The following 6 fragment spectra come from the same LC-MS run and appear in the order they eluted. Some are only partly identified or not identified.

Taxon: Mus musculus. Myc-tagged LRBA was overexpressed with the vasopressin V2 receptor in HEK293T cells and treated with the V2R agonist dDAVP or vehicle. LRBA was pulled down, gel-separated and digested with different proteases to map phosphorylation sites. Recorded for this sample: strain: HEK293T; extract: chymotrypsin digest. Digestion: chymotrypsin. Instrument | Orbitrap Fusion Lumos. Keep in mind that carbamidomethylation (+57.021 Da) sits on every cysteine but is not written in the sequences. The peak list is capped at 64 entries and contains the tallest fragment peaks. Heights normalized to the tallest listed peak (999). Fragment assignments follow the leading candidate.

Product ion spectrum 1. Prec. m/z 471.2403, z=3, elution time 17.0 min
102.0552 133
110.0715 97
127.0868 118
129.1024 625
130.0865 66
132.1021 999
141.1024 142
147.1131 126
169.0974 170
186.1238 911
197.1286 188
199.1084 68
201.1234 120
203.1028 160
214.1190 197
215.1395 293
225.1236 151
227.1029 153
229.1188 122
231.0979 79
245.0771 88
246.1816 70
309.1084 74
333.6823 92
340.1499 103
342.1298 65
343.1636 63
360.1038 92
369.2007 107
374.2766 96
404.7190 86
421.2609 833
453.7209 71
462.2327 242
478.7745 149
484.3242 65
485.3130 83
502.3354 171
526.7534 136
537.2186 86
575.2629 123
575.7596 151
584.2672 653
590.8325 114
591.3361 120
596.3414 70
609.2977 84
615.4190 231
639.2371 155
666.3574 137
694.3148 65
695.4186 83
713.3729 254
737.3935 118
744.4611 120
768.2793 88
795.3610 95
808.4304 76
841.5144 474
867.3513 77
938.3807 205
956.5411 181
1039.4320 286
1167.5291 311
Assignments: y1+ at 132.1021, b11++ at 584.2672, b11+ at 1167.5291, b9++ at 462.2327, b11-NH3++ at 575.7596, b6+ at 666.3574, b10++ at 526.7534, immonium E at 102.0552, b11-H2O++ at 575.2629, b7+ at 737.3935, b7++ at 369.2007, immonium H at 110.0715, int. DED at 360.1038, b6++ at 333.6823, b8++ at 404.7190, b8+ at 808.4304, b9-NH3++ at 453.7209
Sequences that fit: {"KTAVEHAADEDIL": "99%"}
Bonds covered: 7 of 12; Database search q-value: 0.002

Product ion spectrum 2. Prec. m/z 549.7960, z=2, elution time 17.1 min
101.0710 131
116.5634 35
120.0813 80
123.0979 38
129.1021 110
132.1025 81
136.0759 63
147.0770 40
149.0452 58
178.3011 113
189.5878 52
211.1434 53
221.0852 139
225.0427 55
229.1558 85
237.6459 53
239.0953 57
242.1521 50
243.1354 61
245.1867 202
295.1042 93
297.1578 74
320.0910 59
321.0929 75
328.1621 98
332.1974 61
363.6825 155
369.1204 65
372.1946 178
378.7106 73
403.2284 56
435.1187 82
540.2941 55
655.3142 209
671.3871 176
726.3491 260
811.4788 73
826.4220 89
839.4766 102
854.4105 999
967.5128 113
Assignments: nothing assigned
Sequences that fit: none found

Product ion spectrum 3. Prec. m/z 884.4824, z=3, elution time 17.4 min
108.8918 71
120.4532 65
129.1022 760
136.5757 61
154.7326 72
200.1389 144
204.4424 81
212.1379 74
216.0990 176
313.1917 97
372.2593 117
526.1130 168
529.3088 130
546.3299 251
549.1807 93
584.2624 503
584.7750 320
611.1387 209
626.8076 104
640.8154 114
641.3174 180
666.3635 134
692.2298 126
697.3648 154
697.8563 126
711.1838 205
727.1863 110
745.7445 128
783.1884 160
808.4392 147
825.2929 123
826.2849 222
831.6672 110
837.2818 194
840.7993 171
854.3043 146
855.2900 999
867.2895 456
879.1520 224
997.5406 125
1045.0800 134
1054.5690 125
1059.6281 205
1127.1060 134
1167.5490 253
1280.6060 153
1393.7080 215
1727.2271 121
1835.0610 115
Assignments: b11+ at 1167.5490, y5+ at 546.3299, b13+ at 1393.7080, y10+ at 1059.6281, b12++ isotope at 641.3174, b13++ at 697.3648, b8+ at 808.4392, b6+ at 666.3635, b5+ at 529.3088, b12++ at 640.8154, y3-H2O+ at 313.1917
Sequences that fit: {"KTAVEHAADEDILAKGKQSIKSQAL": "90%"}
Bonds covered: 8 of 24; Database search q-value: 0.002

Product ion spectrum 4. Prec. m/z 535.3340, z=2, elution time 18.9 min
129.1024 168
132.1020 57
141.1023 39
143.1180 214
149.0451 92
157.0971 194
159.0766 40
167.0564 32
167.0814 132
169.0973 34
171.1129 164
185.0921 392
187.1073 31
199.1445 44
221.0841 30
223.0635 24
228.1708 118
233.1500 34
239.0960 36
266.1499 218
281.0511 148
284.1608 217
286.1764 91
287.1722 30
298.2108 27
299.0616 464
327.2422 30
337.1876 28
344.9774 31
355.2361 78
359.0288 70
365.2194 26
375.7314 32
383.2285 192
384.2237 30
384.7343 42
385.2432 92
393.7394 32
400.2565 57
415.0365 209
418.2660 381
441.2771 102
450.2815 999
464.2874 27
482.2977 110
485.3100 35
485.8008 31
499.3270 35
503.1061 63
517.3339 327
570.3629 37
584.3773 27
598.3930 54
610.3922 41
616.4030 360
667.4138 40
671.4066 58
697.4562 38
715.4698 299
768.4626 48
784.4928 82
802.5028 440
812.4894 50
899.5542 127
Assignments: y9++ at 450.2815, y8+ at 802.5028, int. PS at 185.0921, y4+ at 418.2660, y6+ at 616.4030, y5+ at 517.3339, y7+ at 715.4698, int. PSV-H2O at 266.1499, int. PSV at 284.1608, a2+ at 143.1180, int. PS-CO at 157.0971, int. PSVV at 383.2285, b2+ at 171.1129, int. PS-H2O at 167.0814, y9+ at 899.5542, int. VK at 228.1708, int. PSVVV at 482.2977, y9-H2O++ at 441.2771, int. SVVV at 385.2432, int. SVV at 286.1764, y8-H2O+ at 784.4928, y1+ at 132.1020, y4-H2O+ at 400.2565, y6-H2O+ at 598.3930, int. VV at 199.1445, int. PSVVVK at 610.3922, int. GT at 159.0766, int. AP-CO at 141.1023, y7-H2O+ at 697.4562, y5-H2O+ at 499.3270, int. AP at 169.0973, y2+ at 233.1500, y10++ at 485.8008, int. SV at 187.1073, int. KGT at 287.1722, b4-H2O+ at 337.1876, int. VVV at 298.2108
Sequences that fit: {"VAPSVVVKGTL": "99%"}
Bonds covered: 9 of 10; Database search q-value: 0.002

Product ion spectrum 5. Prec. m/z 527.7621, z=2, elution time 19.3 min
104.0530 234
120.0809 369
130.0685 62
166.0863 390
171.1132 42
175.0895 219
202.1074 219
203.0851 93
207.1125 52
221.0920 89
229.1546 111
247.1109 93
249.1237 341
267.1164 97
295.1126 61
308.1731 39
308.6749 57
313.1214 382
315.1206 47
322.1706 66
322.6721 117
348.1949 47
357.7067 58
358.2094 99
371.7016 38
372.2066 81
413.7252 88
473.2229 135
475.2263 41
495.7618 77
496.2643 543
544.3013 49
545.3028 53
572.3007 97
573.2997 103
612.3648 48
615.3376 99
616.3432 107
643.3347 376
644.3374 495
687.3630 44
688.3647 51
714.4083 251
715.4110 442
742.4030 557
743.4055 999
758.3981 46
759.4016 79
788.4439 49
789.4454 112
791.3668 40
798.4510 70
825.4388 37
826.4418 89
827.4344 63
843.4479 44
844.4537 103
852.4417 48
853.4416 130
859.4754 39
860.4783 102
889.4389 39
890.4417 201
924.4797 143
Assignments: b7+ at 742.4030, y1+ at 166.0863, y2+ at 313.1214, b6+ at 643.3347, immonium F at 120.0809, y2-CH4SO+ at 249.1237, a7+ at 714.4083, immonium M at 104.0530, a2+ at 175.0895, a6+ at 615.3376, b5+ at 572.3007, b2+ at 203.0851, p-CH4SO++ at 495.7618, b6++ at 322.1706, y2-H2O+ at 295.1126, a5+ at 544.3013, y7-CH4SO+ at 788.4439, y7+ at 852.4417, y3-CH4SO+ at 348.1949, b8+ at 889.4389, y8-CH4SO+ at 859.4754, b7++ at 371.7016, b8-CH4SO+ at 825.4388
Sequences that fit: {"MANRVAVM(+15.99)F": "95%"}
Bonds covered: 5 of 8; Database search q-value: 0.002

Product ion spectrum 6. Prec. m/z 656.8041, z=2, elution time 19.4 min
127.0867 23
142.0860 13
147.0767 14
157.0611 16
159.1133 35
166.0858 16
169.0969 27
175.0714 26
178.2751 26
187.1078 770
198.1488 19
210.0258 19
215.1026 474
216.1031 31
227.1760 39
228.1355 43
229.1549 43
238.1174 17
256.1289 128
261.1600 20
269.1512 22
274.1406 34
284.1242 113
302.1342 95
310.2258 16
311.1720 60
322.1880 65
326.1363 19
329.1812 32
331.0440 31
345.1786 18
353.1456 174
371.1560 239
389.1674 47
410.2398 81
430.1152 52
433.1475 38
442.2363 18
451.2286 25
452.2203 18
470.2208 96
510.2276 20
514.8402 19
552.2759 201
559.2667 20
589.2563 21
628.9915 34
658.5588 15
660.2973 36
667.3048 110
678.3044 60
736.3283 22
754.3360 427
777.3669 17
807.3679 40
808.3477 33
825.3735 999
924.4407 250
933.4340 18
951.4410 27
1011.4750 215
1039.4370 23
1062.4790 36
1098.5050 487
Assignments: y7+ at 825.3735, a2+ at 187.1078, y10+ at 1098.5050, b2+ at 215.1026, y6+ at 754.3360, y8+ at 924.4407, b4-H2O+ at 371.1560, y9+ at 1011.4750, y4+ at 552.2759, b3-H2O+ at 284.1242, y5+ at 667.3048, b5-H2O+ at 470.2208, b3+ at 302.1342, y2+ at 322.1880, b4+ at 389.1674, y7-H2O+ at 807.3679, a3+ at 274.1406, y7-NH3+ at 808.3477, int. SS at 175.0714, y3+ at 451.2286, y6-H2O+ at 736.3283, b6+ at 559.2667, int. SSVA at 345.1786, int. SS-H2O at 157.0611, y1+ at 166.0858, int. SS-CO at 147.0767
Sequences that fit: {"DVSSVASDTERF": "99%"}
Bonds covered: 10 of 11; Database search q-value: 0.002